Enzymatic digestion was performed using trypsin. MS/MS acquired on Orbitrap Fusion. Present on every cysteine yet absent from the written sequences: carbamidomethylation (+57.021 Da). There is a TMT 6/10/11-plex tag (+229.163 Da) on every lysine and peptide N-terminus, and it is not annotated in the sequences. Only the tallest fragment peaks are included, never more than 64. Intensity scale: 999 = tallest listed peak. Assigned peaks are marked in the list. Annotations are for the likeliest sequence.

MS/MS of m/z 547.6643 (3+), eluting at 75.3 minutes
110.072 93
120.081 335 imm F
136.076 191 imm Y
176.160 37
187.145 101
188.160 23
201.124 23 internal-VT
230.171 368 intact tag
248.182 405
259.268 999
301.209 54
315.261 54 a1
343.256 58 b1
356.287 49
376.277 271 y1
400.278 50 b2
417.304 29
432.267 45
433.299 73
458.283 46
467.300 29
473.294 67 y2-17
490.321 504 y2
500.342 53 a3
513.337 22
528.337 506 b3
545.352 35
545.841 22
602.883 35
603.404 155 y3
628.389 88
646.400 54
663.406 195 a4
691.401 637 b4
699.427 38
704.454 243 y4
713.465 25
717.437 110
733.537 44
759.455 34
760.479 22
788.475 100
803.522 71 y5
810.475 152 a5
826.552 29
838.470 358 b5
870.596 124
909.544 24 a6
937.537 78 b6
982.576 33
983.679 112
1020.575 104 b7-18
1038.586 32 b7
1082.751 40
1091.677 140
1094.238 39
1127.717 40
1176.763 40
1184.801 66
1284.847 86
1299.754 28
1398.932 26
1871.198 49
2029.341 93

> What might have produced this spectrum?
IGQYFVTINK, 0.99